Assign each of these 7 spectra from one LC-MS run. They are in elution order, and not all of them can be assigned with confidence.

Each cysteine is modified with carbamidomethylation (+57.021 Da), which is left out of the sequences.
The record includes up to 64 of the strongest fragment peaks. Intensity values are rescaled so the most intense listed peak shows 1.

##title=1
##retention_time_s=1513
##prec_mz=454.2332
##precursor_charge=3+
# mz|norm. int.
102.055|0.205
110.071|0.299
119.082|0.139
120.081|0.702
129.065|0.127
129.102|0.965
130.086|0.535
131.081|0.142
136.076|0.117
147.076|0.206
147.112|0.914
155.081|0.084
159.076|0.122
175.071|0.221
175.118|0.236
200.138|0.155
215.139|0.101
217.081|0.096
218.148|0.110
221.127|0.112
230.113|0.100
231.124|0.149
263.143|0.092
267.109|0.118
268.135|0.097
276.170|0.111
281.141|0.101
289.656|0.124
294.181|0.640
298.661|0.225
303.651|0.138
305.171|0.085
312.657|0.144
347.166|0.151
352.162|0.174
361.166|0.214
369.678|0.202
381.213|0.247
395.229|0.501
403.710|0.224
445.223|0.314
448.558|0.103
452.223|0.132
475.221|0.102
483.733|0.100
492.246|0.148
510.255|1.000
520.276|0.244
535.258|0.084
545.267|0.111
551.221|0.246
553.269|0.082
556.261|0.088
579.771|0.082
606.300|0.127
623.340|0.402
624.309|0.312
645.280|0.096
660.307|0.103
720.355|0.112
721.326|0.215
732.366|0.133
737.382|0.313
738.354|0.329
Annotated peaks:
immonium E: 102.055
immonium H: 110.071
immonium F: 120.081
y1-H2O: 129.102
y1-NH3: 130.086
y1: 147.112
internal DT: 217.081
internal HE: 267.109
b5-H2O 2+: 268.135
y2-H2O: 276.170
y2: 294.181
b6-H2O 2+: 303.651
b3-H2O: 305.171
b6 2+: 312.657
b7-NH3 2+: 361.166
b7 2+: 369.678
y3: 395.229
prec-NH3 3+: 448.558
b4: 452.223
b9-NH3 2+: 475.221
b9 2+: 483.733
y4-H2O: 492.246
y4: 510.255
b5-H2O: 535.258
b5: 553.269
y10-NH3 2+: 579.771
b6-H2O: 606.300
y5: 623.340
b6: 624.309
b7-NH3: 721.326
y6: 737.382
b7: 738.354
Proposed peptide: GKHETANIDTFK (secure)

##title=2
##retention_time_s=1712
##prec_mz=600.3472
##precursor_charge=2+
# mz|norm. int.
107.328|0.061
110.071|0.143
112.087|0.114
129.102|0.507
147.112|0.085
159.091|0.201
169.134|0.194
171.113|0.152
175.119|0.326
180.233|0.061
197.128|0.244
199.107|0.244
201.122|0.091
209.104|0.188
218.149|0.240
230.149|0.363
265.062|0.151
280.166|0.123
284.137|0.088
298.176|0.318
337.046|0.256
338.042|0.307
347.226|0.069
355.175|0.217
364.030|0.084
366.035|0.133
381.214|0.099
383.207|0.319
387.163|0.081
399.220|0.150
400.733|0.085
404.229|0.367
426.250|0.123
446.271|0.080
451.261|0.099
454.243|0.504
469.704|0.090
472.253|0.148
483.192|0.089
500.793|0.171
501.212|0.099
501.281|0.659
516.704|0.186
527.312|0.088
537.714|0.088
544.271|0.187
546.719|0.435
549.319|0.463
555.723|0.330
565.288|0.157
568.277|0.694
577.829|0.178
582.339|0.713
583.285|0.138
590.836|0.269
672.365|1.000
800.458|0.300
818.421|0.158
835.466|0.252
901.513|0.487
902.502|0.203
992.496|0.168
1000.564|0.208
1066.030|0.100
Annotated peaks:
immonium R-NH3: 112.087
a2: 171.113
y1: 175.119
b2: 199.107
b3-H2O: 280.166
b3: 298.176
b4-H2O: 381.214
b4: 399.220
y7 2+: 400.733
y4: 446.271
y8 2+: 451.261
y9 2+: 500.793
b5: 527.312
y10 2+: 549.319
prec-H2O 2+: 590.836
y6: 672.365
y7: 800.458
y8: 901.513
y9: 1000.564
Proposed peptide: TPVTKPESALR isolated at M+1 (secure)

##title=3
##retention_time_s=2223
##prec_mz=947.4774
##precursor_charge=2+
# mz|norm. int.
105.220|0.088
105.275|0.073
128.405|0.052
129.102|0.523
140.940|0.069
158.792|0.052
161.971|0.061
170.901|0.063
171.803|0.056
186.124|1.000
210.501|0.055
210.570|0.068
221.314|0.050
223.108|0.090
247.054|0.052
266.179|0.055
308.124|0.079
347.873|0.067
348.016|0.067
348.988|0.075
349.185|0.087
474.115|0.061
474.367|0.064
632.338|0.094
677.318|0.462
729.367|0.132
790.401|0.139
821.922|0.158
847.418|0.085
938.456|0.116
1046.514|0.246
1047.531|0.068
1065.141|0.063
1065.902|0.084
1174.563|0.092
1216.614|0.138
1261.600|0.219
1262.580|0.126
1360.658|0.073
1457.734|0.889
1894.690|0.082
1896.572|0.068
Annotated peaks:
internal GK: 186.124
a2: 223.108
b3: 308.124
y3: 349.185
b6: 632.338
y7: 677.318
y15 2+: 729.367
y8: 790.401
y17 2+: 821.922
b8: 847.418
prec-NH3 2+: 938.456
y11: 1046.514
y12: 1174.563
b12: 1216.614
y13: 1261.600
y14: 1360.658
y15: 1457.734
Proposed peptide: SYGKPVSQGAQLPSSGSSR isolated at M+1 (secure)

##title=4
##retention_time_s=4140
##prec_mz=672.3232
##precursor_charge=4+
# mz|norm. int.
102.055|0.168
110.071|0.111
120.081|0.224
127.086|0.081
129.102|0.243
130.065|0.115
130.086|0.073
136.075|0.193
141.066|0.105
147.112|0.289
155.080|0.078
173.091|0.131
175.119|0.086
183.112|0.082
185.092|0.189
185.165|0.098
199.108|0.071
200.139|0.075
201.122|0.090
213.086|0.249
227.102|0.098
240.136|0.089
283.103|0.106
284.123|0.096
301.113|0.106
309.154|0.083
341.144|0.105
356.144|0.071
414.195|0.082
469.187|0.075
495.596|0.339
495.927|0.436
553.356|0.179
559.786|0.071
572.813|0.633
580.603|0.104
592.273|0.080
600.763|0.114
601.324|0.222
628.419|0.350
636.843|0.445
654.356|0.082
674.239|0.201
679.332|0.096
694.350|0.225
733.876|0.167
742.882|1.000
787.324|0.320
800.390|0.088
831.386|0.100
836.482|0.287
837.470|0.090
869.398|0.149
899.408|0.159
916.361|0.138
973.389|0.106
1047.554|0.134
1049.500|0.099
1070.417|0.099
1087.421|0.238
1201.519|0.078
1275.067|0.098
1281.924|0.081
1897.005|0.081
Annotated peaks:
immonium E: 102.055
immonium H: 110.071
internal GP-CO: 127.086
y1-H2O: 129.102
y1-NH3: 130.086
y1: 147.112
internal GP: 155.080
b2: 185.092
internal PE-CO: 199.108
y3-NH3 2+: 200.139
internal PD: 213.086
internal PE: 227.102
internal EGN-H2O: 283.103
internal PDA: 284.123
internal EGN: 301.113
internal PPN: 309.154
internal PDAG: 341.144
internal PEE: 356.144
internal IEGN: 414.195
y14 3+: 495.596
y14 3+ iso1: 495.927
y4: 553.356
y10 2+: 572.813
internal PPNPAD: 592.273
y11 2+: 601.324
y12 2+: 636.843
b6: 674.239
y13 2+: 694.350
y14-H2O 2+: 733.876
y14 2+: 742.882
b7: 787.324
y7: 836.482
b8: 916.361
b9: 973.389
y9: 1047.554
b10-NH3: 1070.417
b10: 1087.421
Proposed peptide: SPEECAIEGNLPDAGPPNPADHLRK isolated at M+2 (probable); SPEECAIEGN(deam)LPDAGPPNPADHLRK isolated at M+1 (outside chance)

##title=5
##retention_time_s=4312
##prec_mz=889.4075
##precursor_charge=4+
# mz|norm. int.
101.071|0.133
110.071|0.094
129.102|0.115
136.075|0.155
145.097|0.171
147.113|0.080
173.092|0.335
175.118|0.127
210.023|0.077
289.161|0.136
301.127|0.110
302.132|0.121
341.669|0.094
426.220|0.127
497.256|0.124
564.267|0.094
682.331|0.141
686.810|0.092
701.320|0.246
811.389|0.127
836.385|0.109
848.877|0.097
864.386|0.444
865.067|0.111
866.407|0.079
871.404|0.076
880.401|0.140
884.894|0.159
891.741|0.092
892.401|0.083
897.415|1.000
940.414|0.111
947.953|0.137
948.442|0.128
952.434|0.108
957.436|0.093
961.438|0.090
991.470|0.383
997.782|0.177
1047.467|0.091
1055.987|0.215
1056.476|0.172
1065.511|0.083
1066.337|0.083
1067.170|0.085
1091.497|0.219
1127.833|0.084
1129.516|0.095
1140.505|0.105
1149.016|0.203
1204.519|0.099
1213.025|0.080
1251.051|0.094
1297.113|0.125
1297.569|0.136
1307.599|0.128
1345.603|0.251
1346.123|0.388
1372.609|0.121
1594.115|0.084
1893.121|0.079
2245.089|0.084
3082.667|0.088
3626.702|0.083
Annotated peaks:
immonium Q: 101.071
immonium H: 110.071
immonium Y: 136.075
a2: 145.097
b2: 173.092
y1: 175.118
y3: 289.161
internal HY: 301.127
b3: 302.132
y7 2+: 341.669
y4: 426.220
y5: 497.256
b5: 564.267
y7: 682.331
b12 2+: 686.810
b6: 701.320
y8: 811.389
a7: 836.385
y15 2+: 848.877
b7: 864.386
y24 3+: 865.067
b16-NH3 2+: 871.404
prec-NH3 4+: 884.894
y25 3+: 897.415
y9: 940.414
y17 2+: 947.953
b8: 961.438
y18 2+: 991.470
y19-NH3 2+: 1047.467
y19 2+: 1055.987
y20 2+: 1091.497
y30 3+: 1127.833
b10: 1129.516
y21-NH3 2+: 1140.505
y21 2+: 1149.016
y22-NH3 2+: 1204.519
y22 2+: 1213.025
b22 2+: 1251.051
y24 2+: 1297.113
y12: 1297.569
b23 2+: 1307.599
y25 2+: 1345.603
b12: 1372.609
Proposed peptide: TAEYVHYPPAQDAESVVERNDELEEGQAHGGR isolated at M+1 (probable)

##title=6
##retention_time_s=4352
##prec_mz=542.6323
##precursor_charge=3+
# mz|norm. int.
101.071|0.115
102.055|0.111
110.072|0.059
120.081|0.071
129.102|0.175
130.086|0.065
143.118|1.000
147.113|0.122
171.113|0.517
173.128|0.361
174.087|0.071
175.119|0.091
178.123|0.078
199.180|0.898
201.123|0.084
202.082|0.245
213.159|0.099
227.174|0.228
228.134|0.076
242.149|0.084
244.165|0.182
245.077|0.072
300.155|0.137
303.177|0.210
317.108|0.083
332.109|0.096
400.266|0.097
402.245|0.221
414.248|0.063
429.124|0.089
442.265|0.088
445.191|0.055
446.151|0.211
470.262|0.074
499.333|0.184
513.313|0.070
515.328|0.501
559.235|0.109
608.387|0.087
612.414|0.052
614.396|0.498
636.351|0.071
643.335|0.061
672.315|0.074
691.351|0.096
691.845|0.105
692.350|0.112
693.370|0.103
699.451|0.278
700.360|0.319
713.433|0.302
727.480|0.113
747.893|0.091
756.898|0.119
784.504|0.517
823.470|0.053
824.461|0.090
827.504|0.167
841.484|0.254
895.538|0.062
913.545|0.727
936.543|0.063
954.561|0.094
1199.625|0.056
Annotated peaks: nothing assigned
Proposed peptide: not identified

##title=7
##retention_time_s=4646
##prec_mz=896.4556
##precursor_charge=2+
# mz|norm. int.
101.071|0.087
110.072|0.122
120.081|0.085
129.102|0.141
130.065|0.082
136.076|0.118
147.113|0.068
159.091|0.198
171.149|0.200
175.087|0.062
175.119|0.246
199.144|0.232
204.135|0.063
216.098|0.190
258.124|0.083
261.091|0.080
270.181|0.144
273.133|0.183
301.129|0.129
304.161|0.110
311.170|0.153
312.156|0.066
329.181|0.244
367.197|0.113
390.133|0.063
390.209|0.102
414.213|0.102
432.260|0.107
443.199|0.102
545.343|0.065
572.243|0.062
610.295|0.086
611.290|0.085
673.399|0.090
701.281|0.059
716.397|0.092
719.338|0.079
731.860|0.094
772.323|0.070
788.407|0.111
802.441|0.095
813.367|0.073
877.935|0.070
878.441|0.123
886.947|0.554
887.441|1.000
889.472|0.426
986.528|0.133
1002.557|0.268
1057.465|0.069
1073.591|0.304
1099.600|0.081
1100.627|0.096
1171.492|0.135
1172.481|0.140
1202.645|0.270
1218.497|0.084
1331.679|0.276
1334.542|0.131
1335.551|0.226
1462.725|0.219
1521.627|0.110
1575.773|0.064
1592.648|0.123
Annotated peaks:
a1: 101.071
y1: 175.119
b2: 216.098
internal ME: 261.091
y2: 304.161
b3-H2O: 311.170
b3-NH3: 312.156
b3: 329.181
internal MEE: 390.133
y3: 432.260
b4-NH3: 443.199
y4: 545.343
b5-NH3: 572.243
y5: 673.399
b6-NH3: 701.281
y12 2+: 731.860
b7-NH3: 772.323
y13 2+: 788.407
y6: 802.441
prec-H2O 2+: 886.947
prec-NH3 2+: 887.441
y7: 889.472
y8: 1002.557
y9: 1073.591
y10: 1202.645
y11: 1331.679
y12: 1462.725
Proposed peptide: QSLMEEALSEQIKER isolated at M+1 (secure)

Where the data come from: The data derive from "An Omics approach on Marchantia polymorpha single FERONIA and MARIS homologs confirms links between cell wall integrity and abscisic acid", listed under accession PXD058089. The sample material stems from Marchantia polymorpha. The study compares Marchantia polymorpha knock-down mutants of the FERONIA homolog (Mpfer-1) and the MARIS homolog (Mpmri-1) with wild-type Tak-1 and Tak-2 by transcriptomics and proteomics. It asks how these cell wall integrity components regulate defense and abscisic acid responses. Conditions of this sample: run type: fraction series; material: thallus with rhizoids; pooled conditions: Tak-1, Tak-2, Mpfer-1, Mpmri-1; extract: strong cation exchange fractionation; fraction: SCX fraction 8. The peptides result from digestion with trypsin. Tandem mass spectra were obtained on Q Exactive Plus by means of HCD fragmentation.